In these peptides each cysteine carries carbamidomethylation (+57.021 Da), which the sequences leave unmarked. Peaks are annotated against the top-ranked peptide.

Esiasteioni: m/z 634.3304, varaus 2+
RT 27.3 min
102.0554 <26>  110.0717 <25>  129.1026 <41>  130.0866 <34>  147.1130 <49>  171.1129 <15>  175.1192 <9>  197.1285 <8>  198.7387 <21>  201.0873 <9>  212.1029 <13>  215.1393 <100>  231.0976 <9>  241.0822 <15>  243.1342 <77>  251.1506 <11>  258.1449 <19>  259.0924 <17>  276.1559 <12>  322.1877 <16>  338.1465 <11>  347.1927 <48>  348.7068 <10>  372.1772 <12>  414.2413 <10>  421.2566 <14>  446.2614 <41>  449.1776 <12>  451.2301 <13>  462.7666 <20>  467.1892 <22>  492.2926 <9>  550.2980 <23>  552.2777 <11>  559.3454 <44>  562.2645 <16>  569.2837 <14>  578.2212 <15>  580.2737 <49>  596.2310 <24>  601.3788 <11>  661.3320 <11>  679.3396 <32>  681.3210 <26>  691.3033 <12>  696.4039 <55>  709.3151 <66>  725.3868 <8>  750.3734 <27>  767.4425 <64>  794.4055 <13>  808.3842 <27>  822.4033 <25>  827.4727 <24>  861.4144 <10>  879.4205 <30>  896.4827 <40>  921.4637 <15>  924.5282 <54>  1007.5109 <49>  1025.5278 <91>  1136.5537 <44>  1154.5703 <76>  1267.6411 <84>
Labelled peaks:
102.0554 → imm. E
110.0717 → imm. H
129.1026 → y1-H2O
130.0866 → y1-NH3
147.1130 → y1
171.1129 → internal-VA
201.0873 → internal-EA
215.1393 → a2
231.0976 → internal-EE-CO
241.0822 → internal-EE-H2O
243.1342 → b2
251.1506 → internal-HL
258.1449 → y2-H2O
259.0924 → internal-EE
276.1559 → y2
322.1877 → internal-AHL
338.1465 → internal-EAH
347.1927 → y3
348.7068 → y6^2
372.1772 → b3
421.2566 → internal-AHLV
446.2614 → y4
451.2301 → internal-EAHL
467.1892 → internal-EEAH
552.2777 → b10-H2O^2
559.3454 → y5
681.3210 → a6
691.3033 → b6-H2O
696.4039 → y6
709.3151 → b6
767.4425 → y7
794.4055 → a7
822.4033 → b7
896.4827 → y8
921.4637 → b8
1007.5109 → y9-H2O
1025.5278 → y9
1136.5537 → y10-H2O
1154.5703 → y10
Leading candidate: IEEEAHLVAEK [99%]
PTMs: none | Monoisotopic mass: 1266.6456 Da | Explained intensity: 70% | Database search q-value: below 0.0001 | Source protein: Ribonuclease Y (rny, A0A0B7GVG2) | Order taken from the database: none

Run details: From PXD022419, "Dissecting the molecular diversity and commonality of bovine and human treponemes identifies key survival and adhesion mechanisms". Sample conditions: organism: Treponema phagedenis; material: cell pellet. The protease here was trypsin. Acquisition was done on Q Exactive.